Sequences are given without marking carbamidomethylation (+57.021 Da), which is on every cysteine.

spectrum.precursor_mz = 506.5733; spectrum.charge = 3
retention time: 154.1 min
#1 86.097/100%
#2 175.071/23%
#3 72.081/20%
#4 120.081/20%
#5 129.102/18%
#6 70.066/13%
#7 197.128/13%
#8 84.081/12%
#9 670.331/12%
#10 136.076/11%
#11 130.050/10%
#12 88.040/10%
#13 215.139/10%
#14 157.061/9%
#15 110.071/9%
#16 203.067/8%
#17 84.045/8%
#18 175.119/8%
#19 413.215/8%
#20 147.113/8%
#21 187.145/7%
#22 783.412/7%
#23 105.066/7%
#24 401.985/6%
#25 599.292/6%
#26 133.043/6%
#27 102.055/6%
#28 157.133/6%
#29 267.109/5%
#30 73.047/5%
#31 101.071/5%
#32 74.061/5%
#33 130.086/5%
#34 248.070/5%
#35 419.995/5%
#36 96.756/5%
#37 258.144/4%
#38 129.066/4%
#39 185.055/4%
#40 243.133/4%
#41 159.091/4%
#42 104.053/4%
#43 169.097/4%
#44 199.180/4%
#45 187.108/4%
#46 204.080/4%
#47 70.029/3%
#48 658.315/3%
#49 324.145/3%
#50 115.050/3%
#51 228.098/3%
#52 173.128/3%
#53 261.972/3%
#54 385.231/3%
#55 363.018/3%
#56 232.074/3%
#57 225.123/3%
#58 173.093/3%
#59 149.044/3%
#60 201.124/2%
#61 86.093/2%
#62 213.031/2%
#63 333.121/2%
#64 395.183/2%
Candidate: DSSCATLLAWHEK
Est. probability: 99%
Lower-ranked matches: none in contention
Modifications: only the fixed ones | Formula: C65H100N18O22S | Theoretical neutral mass: 1516.6980 Da | Bond coverage: 6 of 12 | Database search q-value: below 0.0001 | Stretches of unproven order: D1-S2, S3-L7, H11-E12
Marked peaks: {"74.061": "y1++", "84.045": "Imm-E-H2O", "84.081": "Imm-K-NH3", "86.097": "Imm-L/I", "88.040": "a1+", "102.055": "Imm-E", "110.071": "Imm-H", "129.102": "y1-H2O+", "130.086": "y1-NH3+", "133.043": "Imm-C(cam)", "147.113": "y1+", "159.091": "Imm-W", "173.093": "int AT", "175.071": "a2+", "185.055": "b2-H2O+", "187.145": "int TL-CO", "197.128": "int TL-H2O", "203.067": "b2+", "204.080": "int CA-CO", "215.139": "int TL", "232.074": "int CA", "248.070": "int SC", "258.144": "y2-H2O+", "267.109": "int HE", "324.145": "int WH", "333.121": "int CAT", "395.183": "int AWH", "413.215": "y3+", "599.292": "y4+", "658.315": "y11++", "670.331": "y5+", "783.412": "y6+"}

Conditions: Species: Trichoplax sp. H2. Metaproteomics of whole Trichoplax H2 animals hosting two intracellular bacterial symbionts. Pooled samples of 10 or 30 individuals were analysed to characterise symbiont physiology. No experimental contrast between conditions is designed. Protein digestion was performed with trypsin. MS2 spectra: HCD, acquired on Q Exactive.